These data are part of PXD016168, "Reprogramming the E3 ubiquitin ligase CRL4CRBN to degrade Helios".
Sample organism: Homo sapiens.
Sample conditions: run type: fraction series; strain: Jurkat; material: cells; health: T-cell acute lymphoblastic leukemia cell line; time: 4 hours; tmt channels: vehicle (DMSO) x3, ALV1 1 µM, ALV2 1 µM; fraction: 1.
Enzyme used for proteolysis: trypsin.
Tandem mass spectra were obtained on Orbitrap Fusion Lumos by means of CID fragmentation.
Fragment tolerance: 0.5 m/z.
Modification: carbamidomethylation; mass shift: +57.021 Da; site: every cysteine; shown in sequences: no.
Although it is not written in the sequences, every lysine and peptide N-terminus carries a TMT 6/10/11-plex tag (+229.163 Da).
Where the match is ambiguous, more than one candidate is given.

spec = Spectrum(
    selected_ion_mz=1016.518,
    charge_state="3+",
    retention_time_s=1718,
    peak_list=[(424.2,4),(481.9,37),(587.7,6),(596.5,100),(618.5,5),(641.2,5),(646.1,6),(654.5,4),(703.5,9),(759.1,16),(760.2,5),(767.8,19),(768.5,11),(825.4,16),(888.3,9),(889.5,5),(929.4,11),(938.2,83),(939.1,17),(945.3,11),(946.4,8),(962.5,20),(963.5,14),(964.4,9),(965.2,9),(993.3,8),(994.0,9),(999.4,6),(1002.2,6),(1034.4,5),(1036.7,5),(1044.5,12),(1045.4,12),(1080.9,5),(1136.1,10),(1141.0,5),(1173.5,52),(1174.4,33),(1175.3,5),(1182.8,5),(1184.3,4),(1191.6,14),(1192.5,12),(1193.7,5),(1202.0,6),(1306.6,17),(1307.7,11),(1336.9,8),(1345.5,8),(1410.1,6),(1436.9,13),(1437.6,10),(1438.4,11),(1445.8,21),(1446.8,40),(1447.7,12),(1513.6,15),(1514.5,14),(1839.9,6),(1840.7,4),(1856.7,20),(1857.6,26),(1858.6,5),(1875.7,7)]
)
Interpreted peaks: 962.5 y4; 481.9 y4++; 1191.6 y7 +GGD; 596.5 y7++; 1306.6 y8 +D; 703.5 y9++ +V; 767.8 y10++ +E; 825.4 y11++ +D; 938.2 y13++ +PQ; 1080.9 y16++ +GVE; 1202.0 y18++ +NQ; 1345.5 y21++ +GTE; 646.1 b4; 888.3 b6 +NQ; 945.3 b7 +G; 1044.5 b8 +V; 1173.5 b9 +E; 1513.6 b12 +PQD; 1856.7 b15 +EVD; 993.3 y14-H2O++; 1034.4 b18-H2O++; 1136.1 y17-NH3++ or y17-H2O++; 1336.9 b21++ or y21-NH3++; 946.4 b7 isotope; 963.5 y4 isotope; 1174.4 b9 isotope; 1192.5 y7 isotope; 1307.7 y8 isotope; 1514.5 b12 isotope; 1857.6 b15 isotope
Possible sequences:
#1 EGTENQGVEPQDEVDGGDTQKK (prob. 0.99)
Elemental formula: C118[13C]12H210N31[15N]3O49
Calculated mass: 3046.5300 Da
Explained intensity: 67%
Backbone bonds with an ion: 12 of 21
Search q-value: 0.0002
Neutral mass: 3046.532 Da
Stretches of unproven order: G2-E4, N5-Q6, P10-Q11, G16-D18, T19-K22